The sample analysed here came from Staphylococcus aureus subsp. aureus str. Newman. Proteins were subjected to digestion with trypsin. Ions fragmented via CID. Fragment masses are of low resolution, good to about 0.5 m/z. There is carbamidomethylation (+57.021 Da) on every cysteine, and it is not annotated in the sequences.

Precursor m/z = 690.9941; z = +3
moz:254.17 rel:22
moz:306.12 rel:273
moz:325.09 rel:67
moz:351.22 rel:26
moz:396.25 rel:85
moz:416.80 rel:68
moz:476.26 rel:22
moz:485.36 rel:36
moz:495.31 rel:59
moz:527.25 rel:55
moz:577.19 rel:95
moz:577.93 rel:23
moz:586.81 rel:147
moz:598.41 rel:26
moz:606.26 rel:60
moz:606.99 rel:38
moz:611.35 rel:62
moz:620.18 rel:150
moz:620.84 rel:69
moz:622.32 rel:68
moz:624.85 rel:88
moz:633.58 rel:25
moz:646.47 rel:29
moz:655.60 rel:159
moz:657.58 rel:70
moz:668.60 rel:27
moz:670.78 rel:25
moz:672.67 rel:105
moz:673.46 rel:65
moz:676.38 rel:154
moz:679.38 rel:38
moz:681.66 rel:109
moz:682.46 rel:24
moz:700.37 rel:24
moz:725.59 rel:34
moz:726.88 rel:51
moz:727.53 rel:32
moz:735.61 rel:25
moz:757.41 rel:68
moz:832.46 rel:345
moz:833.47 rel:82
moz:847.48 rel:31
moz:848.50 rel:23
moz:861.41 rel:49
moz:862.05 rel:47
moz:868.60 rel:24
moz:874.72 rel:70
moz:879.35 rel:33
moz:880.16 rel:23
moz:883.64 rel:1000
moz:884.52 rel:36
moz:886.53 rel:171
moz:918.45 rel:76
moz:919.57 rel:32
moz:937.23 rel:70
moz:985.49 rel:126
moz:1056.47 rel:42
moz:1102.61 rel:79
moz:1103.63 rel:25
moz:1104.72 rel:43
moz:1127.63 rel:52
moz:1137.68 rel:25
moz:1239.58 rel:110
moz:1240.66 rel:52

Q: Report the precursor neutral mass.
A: Neutral mass: 2069.960 Da; formula: (m/z − 1.00728) × 3.

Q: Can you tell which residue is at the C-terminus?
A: Residue: arginine (R).

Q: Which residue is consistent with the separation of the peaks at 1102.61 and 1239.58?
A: The interval measures 136.97 and matches histidine (H), residue mass 137.06.

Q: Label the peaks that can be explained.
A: 306.12 [y2], 577.19 [y10++], 586.81 [y15+++], 620.18 [b11++], 622.32 [y5], 725.59 [b13++], 832.46 [y7], 833.47 [y7 isotope], 883.64 [b16++], 918.45 [b8], 919.57 [b8 isotope], 937.23 [y16++], 985.49 [y17++], 1102.61 [b10], 1103.63 [b10 isotope], 1239.58 [b11], 1240.66 [b11 isotope]

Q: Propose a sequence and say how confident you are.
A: TPDGEFRDIAHPINSDMR
Certainty: 0.99
Other candidates: none in contention

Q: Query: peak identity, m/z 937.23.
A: The peak at m/z 937.23 is assigned to y16++, which represents the last 16 residues (DGEFRDIAHPINSDMR), charge 2+.